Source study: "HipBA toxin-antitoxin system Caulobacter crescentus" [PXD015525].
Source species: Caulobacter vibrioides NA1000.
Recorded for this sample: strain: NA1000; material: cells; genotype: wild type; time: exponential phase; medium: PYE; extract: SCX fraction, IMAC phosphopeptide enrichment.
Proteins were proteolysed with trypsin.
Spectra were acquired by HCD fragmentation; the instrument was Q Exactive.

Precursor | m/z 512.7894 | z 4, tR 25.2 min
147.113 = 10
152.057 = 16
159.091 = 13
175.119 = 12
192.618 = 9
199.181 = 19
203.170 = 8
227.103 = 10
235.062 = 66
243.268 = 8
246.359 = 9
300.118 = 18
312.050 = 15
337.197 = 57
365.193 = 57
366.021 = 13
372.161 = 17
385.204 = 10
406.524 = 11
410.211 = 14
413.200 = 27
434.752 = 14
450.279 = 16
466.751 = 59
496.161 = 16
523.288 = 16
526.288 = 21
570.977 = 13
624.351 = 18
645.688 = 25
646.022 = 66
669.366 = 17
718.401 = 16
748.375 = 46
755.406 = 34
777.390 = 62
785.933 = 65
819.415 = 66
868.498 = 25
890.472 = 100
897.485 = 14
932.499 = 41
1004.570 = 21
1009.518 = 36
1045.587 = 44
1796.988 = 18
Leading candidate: IGGLHPSDLIILAGRPSM(ox)GK
Confidence: good, 90%
Modified residues: oxidation on M18
Elemental formula: C90H154N26O26S
Calculated monoisotopic mass: 2047.1248 Da
Share of listed intensity explained: 53%
Bonds covered: 9 of 19
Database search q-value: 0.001
Protein's organism: Caulobacter vibrioides
Order not fixed by the main ion series: G2-H5, P6-D8, G14-G19
Matched peaks: 147.113 -> y1 +K, 748.375 -> y7, 819.415 -> y8 +A, 410.211 -> y8^2, 932.499 -> y9 +L, 466.751 -> y9^2, 1045.587 -> y10 +I, 523.288 -> y10^2, 785.933 -> y15^2, 645.688 -> y19^3, 777.390 -> b8, 890.472 -> b9 +L, 868.498 -> y9-CH4SO, 434.752 -> y9-CH4SO^2, 300.118 -> internal PSD, 365.193 -> internal GGLH, 526.288 -> internal PSDLI